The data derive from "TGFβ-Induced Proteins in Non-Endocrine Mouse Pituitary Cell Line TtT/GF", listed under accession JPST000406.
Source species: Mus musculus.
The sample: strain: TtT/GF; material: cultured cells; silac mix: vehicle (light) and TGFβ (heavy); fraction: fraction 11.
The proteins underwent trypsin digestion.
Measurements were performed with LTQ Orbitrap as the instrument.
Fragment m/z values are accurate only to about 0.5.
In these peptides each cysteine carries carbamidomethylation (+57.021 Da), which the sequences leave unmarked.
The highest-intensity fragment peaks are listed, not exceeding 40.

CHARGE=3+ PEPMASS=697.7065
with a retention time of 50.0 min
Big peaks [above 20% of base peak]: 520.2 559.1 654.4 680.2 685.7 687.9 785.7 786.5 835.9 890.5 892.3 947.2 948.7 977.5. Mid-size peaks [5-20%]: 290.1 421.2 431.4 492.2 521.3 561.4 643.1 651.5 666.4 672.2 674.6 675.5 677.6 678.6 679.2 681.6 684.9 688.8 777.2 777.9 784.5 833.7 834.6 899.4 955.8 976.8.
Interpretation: HGLLVPNNTTDQELQHIR[Label:13C(6)]
Confidence: high, 99%
PTMs: a heavy SILAC label on R18; Elemental formula: C83[13C]6H145N29O29; Calculated mass: 2090.0964 Da; Mass error: +0.6 ppm; Intensity explained: 50%; Bond coverage: 10 of 17; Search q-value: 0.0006; Taxon: Mus musculus; Precursor neutral mass: 2090.098 Da
Peak identities:
421.2	b4
431.4	y3
492.2	y12+++ or a5
520.2	b5
521.3	b5 isotope
559.1	y4
672.2	y5
786.5	y13++
835.9	y14++
892.3	y15++
899.4	b16++
948.7	y16++
955.8	b17++
977.5	y17++